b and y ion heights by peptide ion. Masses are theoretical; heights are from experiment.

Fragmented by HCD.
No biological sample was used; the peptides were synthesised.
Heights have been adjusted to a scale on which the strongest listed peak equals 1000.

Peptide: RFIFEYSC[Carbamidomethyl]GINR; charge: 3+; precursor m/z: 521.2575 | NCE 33
175.119; 360 (y1),
289.162; 130 (y2),
304.177; 30 (b2),
310.153; 110 (y5^2+),
402.246; 80 (y3),
417.261; 240 (b3),
435.200; 40 (y7^2+),
459.267; 670 (y4),
472.237; 40 (b7^2+),
564.329; 310 (b4),
619.298; 510 (y5),
693.372; 1000 (b5),
706.330; 500 (y6),
856.435; 230 (b6),
869.393; 190 (y7),
943.467; 60 (b7)

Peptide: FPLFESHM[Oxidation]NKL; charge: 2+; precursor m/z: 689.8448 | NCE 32
245.128; 870 (b2),
260.197; 150 (y2),
358.213; 410 (b3),
505.281; 150 (b4),
511.242; 140 (y8^2+),
521.275; 210 (y4),
567.784; 140 (y9^2+),
616.311; 1000 (y10^2+),
624.298; 110 (b10^2+),
658.334; 260 (y5),
745.366; 270 (y6),
874.409; 320 (y7),
1021.477; 600 (y8),
1134.561; 480 (y9),
1231.614; 120 (y10)

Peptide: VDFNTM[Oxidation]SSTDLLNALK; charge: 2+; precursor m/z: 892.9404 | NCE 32
147.113; 240 (y1),
215.103; 330 (b2),
260.197; 240 (y2),
331.234; 240 (y3),
362.171; 110 (b3),
445.277; 560 (y4),
476.214; 100 (b4),
558.361; 370 (y5),
577.262; 90 (b5),
655.337; 60 (y12^2+),
671.445; 260 (y6),
786.472; 210 (y7),
887.520; 290 (y8),
974.552; 530 (y9),
1061.584; 1000 (y10),
1114.436; 30 (b10),
1208.619; 390 (y11),
1309.667; 270 (y12),
1423.710; 80 (y13)

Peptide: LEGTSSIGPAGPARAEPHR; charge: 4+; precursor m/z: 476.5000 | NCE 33
175.119; 240 (y1),
243.134; 120 (b2),
300.155; 20 (b3),
386.876; 260 (y11^3+),
401.203; 20 (b4),
409.231; 210 (y3),
467.254; 160 (y8^2+),
495.765; 570 (y9^2+),
531.284; 820 (y10^2+),
575.267; 70 (b6),
579.810; 720 (y11^2+),
608.321; 1000 (y12^2+),
609.310; 210 (y5),
664.863; 110 (y13^2+),
708.379; 60 (y14^2+),
751.895; 60 (y15^2+)

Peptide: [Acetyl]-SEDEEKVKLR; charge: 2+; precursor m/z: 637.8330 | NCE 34
130.050; 340 (b1),
175.119; 1000 (y1),
259.092; 200 (b2),
288.203; 500 (y2),
322.234; 110 (y5^2+),
374.119; 720 (b3),
386.756; 220 (y6^2+),
416.298; 790 (y3),
451.277; 350 (y7^2+),
503.162; 230 (b4),
508.790; 570 (y8^2+),
515.366; 910 (y4),
573.312; 400 (y9^2+),
643.461; 800 (y5),
772.504; 590 (y6),
859.368; 160 (b7),
901.547; 330 (y7),
1016.573; 470 (y8),
1145.616; 110 (y9)

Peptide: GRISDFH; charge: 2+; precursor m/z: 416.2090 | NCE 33
156.077; 690 (y1),
214.130; 40 (b2),
303.145; 160 (y2),
414.246; 20 (b4),
505.204; 30 (y4),
529.273; 1000 (b5),
618.288; 30 (y5),
676.341; 150 (b6)

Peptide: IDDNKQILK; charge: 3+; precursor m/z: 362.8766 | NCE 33
147.113; 1000 (y1),
187.144; 10 (y3^2+),
229.118; 60 (b2),
260.197; 480 (y2),
315.221; 20 (y5^2+),
372.242; 120 (y6^2+),
373.281; 140 (y3),
429.756; 50 (y7^2+),
458.188; 20 (b4),
487.269; 90 (y8^2+),
501.340; 150 (y4),
586.283; 50 (b5),
629.434; 170 (y5),
714.342; 230 (b6),
743.477; 100 (y6),
827.426; 20 (b7),
858.504; 20 (y7)